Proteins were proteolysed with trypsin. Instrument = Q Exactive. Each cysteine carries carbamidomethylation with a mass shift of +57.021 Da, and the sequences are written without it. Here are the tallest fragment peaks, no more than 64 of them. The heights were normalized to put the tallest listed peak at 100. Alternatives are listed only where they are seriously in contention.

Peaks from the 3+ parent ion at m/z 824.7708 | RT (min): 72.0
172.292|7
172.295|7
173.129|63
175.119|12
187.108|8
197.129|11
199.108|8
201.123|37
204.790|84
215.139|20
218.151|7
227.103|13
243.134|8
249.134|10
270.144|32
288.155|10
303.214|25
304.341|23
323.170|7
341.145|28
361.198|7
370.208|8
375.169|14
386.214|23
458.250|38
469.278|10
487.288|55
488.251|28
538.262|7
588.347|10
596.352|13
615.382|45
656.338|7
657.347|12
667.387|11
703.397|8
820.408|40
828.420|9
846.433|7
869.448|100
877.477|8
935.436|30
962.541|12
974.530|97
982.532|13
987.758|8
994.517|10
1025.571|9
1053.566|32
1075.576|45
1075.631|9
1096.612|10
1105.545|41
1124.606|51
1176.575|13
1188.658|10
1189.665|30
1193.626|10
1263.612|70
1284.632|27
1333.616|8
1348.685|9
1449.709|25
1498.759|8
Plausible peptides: {"RAGTPIASDIAACITPFDKPATAK": "99%"}
Chemical formula: C108H178N30O34S | Calculated mass: 2471.2842 Da | Precursor mass error: +2.6 ppm | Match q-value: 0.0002 | Neutral mass: 2471.291 Da
Assigned peaks:
172.292|7 = ?
172.295|7 = ?
173.129|63 = ?
175.119|12 = ?
187.108|8 = y4-NH3²⁺
197.129|11 = int IT-H2O
199.108|8 = int TP
201.123|37 = y2-NH3
204.790|84 = ?
215.139|20 = int IT
218.151|7 = y2
227.103|13 = ?
243.134|8 = ?
249.134|10 = ?
270.144|32 = int PAT
288.155|10 = ?
303.214|25 = ?
304.341|23 = ?
323.170|7 = ?
341.145|28 = ?
361.198|7 = ?
370.208|8 = ?
375.169|14 = int CIT
386.214|23 = b4
458.250|38 = ?
469.278|10 = y5-H2O
487.288|55 = y5
488.251|28 = int PFDK
538.262|7 = ?
588.347|10 = ?
596.352|13 = b6
615.382|45 = y6
656.338|7 = int PFDKPA
657.347|12 = ?
667.387|11 = b7
703.397|8 = ?
820.408|40 = ?
828.420|9 = ?
846.433|7 = ?
869.448|100 = b9
877.477|8 = y8
935.436|30 = ?
962.541|12 = ?
974.530|97 = y9
982.532|13 = b10
987.758|8 = ?
994.517|10 = ?
1025.571|9 = a11
1053.566|32 = b11
1075.576|45 = y10
1075.631|9 = ?
1096.612|10 = a12
1105.545|41 = ?
1124.606|51 = b12
1176.575|13 = ?
1188.658|10 = y11
1189.665|30 = ?
1193.626|10 = ?
1263.612|70 = ?
1284.632|27 = b13
1333.616|8 = ?
1348.685|9 = y12
1449.709|25 = ?
1498.759|8 = b15